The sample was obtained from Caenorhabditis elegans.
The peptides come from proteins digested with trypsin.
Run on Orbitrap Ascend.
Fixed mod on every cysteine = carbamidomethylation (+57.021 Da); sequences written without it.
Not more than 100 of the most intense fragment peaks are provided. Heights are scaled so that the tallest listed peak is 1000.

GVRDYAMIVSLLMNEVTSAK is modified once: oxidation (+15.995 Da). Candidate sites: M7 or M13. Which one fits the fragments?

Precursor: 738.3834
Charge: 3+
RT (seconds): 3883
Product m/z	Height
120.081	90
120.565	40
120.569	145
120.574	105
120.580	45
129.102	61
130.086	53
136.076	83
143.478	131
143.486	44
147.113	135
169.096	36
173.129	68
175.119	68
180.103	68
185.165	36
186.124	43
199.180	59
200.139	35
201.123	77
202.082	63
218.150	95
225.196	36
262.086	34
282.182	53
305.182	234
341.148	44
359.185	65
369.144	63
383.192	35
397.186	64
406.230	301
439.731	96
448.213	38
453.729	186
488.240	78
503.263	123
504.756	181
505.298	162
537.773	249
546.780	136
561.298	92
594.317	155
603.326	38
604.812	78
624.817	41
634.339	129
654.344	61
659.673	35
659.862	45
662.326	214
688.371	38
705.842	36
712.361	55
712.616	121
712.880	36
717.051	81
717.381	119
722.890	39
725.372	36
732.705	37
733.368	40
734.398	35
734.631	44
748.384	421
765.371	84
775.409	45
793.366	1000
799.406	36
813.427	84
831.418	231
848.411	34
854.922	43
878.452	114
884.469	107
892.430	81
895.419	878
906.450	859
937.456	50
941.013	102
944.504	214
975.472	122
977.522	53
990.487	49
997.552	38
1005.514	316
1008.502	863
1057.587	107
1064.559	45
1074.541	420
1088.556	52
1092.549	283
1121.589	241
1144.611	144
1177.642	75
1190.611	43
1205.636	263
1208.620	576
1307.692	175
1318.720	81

On the basis of b7 at 793.366, y8 at 895.419 and y9 at 1008.502, the site that fits is M13, not M7. The site is M13, and the peptide is written GVRDYAMIVSLLM[Oxidation]NEVTSAK.

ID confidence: 0.99
Fragment assignments:
793.366  b7
895.419  y8
1008.502  y9
906.450  b8
1208.620  y11
748.384  y7
1074.541  b10-H2O
1005.514  b9
406.230  y4
1092.549  b10
1205.636  b11
537.773  b10-H2O 2+
1121.589  y10
305.182  y3
831.418  y8-CH4SO
662.326  b6
944.504  y9-CH4SO
453.729  b8 2+
504.756  y9 2+
1307.692  y12
505.298  y5
594.317  b11-H2O 2+
546.780  b10 2+
147.113  y1
634.339  y6
503.263  b9 2+
717.381  p-CH4SO 3+ 13C
878.452  a8
1057.587  y10-CH4SO
218.150  y2
561.298  y10 2+
765.371  a7
136.076  imm. Y
717.051  p-CH4SO 3+
1318.720  b12
604.812  y11 2+
201.123  y2-NH3
1177.642  a11
397.186  b7 2+
654.344  y12 2+
129.102  a2
977.522  a9
130.086  y1-NH3
990.487  y9-H2O
659.862  b12 2+
1064.559  a10
854.922  b15 2+
1190.611  y11-H2O
603.326  b11 2+
448.213  y8 2+
732.705  p-NH3 3+
200.139  y2-H2O
262.086  int M[Oxidation]N